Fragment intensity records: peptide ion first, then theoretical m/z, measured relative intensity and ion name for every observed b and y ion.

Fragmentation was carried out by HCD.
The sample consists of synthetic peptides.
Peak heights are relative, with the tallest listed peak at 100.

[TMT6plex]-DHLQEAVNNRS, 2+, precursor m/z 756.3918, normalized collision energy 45
262.151 8 y2
345.197 100 b1
376.194 7 y3
426.724 32 b5^2
462.243 15 b6^2
482.256 76 b2
490.237 8 y4
589.305 4 y5
595.340 36 b3
660.342 17 y6
723.399 17 b4
789.385 9 y7
852.441 19 b5
917.444 9 y8
923.478 10 b6
1030.528 9 y9
1167.587 22 y10

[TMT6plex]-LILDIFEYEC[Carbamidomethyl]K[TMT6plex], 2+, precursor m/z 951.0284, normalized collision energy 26
343.254 56 b1
376.276 15 y1
456.338 63 b2
536.306 33 y2
569.422 40 b3
665.349 18 y3
684.449 100 b4
797.533 43 b5
828.412 35 y4
944.602 21 b6
957.455 21 y5
1073.644 23 b7
1104.523 49 y6
1217.607 57 y7
1236.708 9 b8
1332.634 30 y8
1365.750 17 b9
1445.718 34 y9
1525.781 4 b10
1558.802 23 y10

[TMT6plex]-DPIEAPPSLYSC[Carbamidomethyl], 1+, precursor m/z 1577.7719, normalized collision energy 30
345.197 20 b1
442.250 2 b2
555.334 10 b3
684.377 40 b4
726.313 3 y6
755.414 79 b5
823.365 100 y7
852.466 11 b6
894.403 8 y8
1036.551 5 b8
1149.635 10 b9
1233.582 9 y11
1312.699 7 b10
1399.731 5 b11

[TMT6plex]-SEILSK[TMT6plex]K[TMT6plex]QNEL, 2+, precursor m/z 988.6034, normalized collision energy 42
317.202 29 b1
446.245 100 b2
559.329 51 b3
672.413 27 b4
737.484 6 b7^2
759.445 17 b5
801.513 8 b8^2
858.535 10 b9^2
860.504 27 y5
923.056 6 b10^2
1116.703 10 b6
1217.762 4 y6
1304.794 11 y7
1417.878 8 y8

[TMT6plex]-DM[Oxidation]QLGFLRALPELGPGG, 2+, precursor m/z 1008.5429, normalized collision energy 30
133.061 1 y2
230.114 99 y3
287.135 57 y4
345.197 89 b1
400.219 26 y5
492.233 12 b2
529.262 2 y6
603.829 8 b8^2
620.291 15 b3
626.314 100 y7
639.347 7 b9^2
642.359 1 y13^2
695.889 26 b10^2
733.375 17 b4
739.398 9 y8
744.416 4 b11^2
762.930 9 y15^2
790.397 6 b5
808.937 67 b12^2
810.436 2 y9
865.479 52 b13^2
893.990 48 b14^2
937.465 9 b6
942.516 6 b15^2
966.537 11 y10
971.027 17 b16^2
1079.621 8 y11
1226.689 5 y12
1277.687 2 b9
1283.711 25 y13
1390.771 18 b10
1396.795 11 y14
1524.853 8 y15
1616.867 4 b12
1671.889 6 y16
1729.951 2 b13
1786.972 5 b14

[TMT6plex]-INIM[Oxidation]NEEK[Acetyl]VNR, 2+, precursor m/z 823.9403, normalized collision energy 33
175.119 60 y1
289.162 13 y2
343.254 100 b1
388.230 11 y3
457.297 69 b2
558.336 35 y4
570.381 33 b3
630.329 2 b8^2
687.378 19 y5
717.417 7 b4
816.421 41 y6
930.464 11 y7
1077.499 2 y8
1089.545 4 b7
1304.626 3 y10